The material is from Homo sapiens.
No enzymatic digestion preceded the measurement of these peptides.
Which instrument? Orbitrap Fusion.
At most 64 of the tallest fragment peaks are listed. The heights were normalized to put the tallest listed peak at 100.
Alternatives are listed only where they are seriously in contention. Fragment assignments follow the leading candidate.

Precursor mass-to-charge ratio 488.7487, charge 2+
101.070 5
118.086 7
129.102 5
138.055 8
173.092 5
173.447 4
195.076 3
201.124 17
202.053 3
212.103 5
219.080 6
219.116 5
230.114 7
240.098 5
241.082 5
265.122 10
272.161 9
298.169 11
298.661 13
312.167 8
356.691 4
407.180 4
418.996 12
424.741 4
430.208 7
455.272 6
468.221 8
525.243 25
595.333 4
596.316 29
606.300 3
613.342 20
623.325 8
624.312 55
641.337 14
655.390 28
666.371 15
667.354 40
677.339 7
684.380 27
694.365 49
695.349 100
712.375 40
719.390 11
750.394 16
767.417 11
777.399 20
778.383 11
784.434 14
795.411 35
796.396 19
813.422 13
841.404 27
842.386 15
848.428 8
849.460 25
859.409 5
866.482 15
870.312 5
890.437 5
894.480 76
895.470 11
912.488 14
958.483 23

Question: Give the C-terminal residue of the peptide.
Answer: The residue is valine (V).

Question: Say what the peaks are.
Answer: 118.09 y1, 265.12 y2, 719.39 y7, 848.43 y8, 641.34 b6, 712.38 b7, 356.69 b7 2+, 859.41 b8, 430.21 b8 2+, 201.12 y2-CH4SO, 272.16 y3-CH4SO, 655.39 y7-CH4SO, 784.43 y8-CH4SO, 240.10 b2-H2O, 241.08 b2-NH3, 468.22 b4-NH3, 525.24 b5-NH3, 623.33 b6-H2O, 624.31 b6-NH3, 312.17 b6-H2O 2+, 694.37 b7-H2O, 695.35 b7-NH3, 795.41 b8-CH4SO, 841.40 b8-H2O, 842.39 b8-NH3, 101.07 a1, 230.11 a2, 613.34 a6, 684.38 a7, 219.08 int AM(+15.99)

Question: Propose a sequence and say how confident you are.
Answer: QEARGVAM(+15.99)V
Conf.: 99%
Alternative assignments: none

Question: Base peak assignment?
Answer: It is b7-NH3 at m/z 695.349: the first 7 residues (QEARGVA), charge 1+ after loss of ammonia.

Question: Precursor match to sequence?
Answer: From the calculated m/z, 488.7477, an error of +2.1 ppm follows.

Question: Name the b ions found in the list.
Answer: b6, b7 and b8.